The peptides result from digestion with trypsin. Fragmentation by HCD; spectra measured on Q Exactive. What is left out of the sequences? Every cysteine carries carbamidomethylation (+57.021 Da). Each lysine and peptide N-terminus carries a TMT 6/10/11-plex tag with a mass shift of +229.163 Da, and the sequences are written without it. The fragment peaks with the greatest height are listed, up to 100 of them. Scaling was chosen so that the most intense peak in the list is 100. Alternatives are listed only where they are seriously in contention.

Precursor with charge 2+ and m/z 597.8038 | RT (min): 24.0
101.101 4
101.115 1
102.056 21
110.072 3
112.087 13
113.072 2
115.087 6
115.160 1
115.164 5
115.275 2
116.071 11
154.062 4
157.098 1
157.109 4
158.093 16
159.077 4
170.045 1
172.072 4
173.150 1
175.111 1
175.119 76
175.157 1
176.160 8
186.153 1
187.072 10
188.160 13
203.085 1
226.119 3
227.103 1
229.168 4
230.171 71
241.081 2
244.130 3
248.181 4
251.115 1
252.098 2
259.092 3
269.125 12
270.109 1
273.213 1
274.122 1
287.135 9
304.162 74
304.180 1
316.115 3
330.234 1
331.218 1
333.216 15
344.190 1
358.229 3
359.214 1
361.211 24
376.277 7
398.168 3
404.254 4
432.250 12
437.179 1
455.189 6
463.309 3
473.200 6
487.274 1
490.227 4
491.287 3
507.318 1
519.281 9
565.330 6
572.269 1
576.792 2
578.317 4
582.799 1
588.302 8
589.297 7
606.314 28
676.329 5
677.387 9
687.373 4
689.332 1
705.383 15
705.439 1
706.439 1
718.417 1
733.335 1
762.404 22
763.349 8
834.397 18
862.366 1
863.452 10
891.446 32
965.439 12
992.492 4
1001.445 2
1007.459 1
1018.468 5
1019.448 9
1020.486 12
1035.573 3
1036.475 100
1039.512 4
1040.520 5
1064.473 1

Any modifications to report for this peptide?
The answer is no.

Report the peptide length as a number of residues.
Peptide length = 9 residues.

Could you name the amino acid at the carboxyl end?
R, that is, arginine.

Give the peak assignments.
| m/z | ion |
|---|---|
| 175.119 | y1 +R |
| 304.162 | y2 +E |
| 490.227 | y4 +GE |
| 589.297 | y5 +V |
| 676.329 | y6 +S |
| 834.397 | y8 +AS |
| 361.211 | b1 +M |
| 432.250 | b2 +A |
| 519.281 | b3 +S |
| 606.314 | b4 +S |
| 705.383 | b5 +V |
| 762.404 | b6 +G |
| 891.446 | b7 +E |
| 1020.486 | b8 +E |
| 157.109 | y1-H2O |
| 158.093 | y1-NH3 |
| 287.135 | y2-NH3 |
| 473.200 | y4-NH3 |
| 572.269 | y5-NH3 |
| 588.302 | b4-H2O |
| 687.373 | b5-H2O |
| 333.216 | a1 |
| 404.254 | a2 |
| 491.287 | a3 |
| 578.317 | a4 |
| 677.387 | a5 |
| 863.452 | a7 |
| 992.492 | a8 |
| 157.098 | VG internal |
| 159.077 | AS internal |
| 187.072 | GE internal |
| 226.119 | SVG-H2O internal |
| 241.081 | EE-H2O internal |
| 244.130 | SVG internal |
| 259.092 | EE internal |
| 316.115 | GEE internal |
| 102.056 | immonium E |
| 112.087 | immonium R-NH3 |
| 230.171 | cleaved tag |

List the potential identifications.
MASSVGEER
Confidence in the match: firm

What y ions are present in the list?
y1, y2, y4, y5, y6 and y8.

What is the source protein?
Persulfide dioxygenase ETHE1, mitochondrial (LOC100698874, A0A669DQQ3), residues 185 to 193.